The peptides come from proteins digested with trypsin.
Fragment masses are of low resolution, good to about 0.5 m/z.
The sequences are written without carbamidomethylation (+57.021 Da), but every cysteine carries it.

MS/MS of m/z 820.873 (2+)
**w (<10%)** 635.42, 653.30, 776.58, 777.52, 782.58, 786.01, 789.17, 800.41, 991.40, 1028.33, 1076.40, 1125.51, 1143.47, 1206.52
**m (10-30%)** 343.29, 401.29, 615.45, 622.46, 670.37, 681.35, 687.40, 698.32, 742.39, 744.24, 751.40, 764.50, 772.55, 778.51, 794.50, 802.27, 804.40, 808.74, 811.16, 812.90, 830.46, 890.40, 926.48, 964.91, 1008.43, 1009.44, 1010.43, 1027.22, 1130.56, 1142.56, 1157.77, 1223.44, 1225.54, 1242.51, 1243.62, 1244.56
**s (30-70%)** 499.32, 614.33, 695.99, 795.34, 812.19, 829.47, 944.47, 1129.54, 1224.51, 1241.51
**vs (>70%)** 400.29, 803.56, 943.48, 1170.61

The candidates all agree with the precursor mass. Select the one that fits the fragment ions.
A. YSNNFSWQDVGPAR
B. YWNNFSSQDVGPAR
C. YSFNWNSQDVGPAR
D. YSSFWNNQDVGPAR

YSFNWNSQDVGPAR, labeled C. Ion types: b and y; matched: 9 for A, 10 for B, 16 for C and 9 for D.

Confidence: 99%
Fragment ions: y3 +PAR (343.29), y4 +G (400.29), y5 +V (499.32), y6 +D (614.33), y7 +Q (742.39), y8 +S (829.47), y9 +N (943.48), y10 +W (1129.54), y11 +N (1243.62), y11(2+) (622.46), y12(2+) +F (695.99), b5 (698.32), b9 (1142.56), b10 +V (1241.51), y9-17 (926.48), b5-17 (681.35), b6-17 (795.34), b8-17 (1010.43), b9-17 (1125.51), b10-18 (1223.44), b10-17 (1224.51), a5 (670.37), precursor-18(2+) (812.19), y4 iso1 (401.29), y6 iso1 (615.45), y8 iso1 (830.46), y9 iso1 (944.47), y10 iso1 (1130.56), b9 iso1 (1143.47), b10 iso1 (1242.51), y11 iso1 (1244.56)